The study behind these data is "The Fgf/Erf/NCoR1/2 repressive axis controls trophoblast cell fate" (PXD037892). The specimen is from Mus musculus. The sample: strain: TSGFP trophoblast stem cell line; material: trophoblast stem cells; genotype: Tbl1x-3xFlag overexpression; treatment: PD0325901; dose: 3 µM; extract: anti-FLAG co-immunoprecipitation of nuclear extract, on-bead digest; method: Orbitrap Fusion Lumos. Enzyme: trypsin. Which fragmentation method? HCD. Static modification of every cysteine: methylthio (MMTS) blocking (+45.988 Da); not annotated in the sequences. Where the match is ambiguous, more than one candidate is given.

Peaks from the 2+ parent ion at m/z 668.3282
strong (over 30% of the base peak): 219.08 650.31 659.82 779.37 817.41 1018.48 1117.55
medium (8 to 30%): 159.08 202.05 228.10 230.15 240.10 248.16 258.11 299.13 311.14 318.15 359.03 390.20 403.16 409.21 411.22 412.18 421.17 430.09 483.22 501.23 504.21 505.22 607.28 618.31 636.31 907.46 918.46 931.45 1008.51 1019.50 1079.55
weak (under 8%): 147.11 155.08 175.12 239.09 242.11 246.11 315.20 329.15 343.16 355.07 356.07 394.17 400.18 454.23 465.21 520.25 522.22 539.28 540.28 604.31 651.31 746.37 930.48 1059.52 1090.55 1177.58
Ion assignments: y1 175.12, y5 520.25, y6 607.28, y8 817.41, y8^2 409.21, y9 918.46, y11 1090.55, y12 1177.58, b2 159.08, b3 246.11, b3-H2O 228.10, b4-H2O 299.13, b5-H2O 400.18, b6-H2O 501.23
Best hit: SASATTPLSGNSSR
Chance of being right: 0.99
Modified residues: none; Molecular formula: C52H90N18O23; Calculated monoisotopic mass: 1334.6426 Da; Mass error: -0.6 ppm; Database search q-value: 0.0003; Precursor neutral mass: 1334.642 Da; Residues the ladder does not order: S1-A2, A4-T5, P7-L8, G10-S13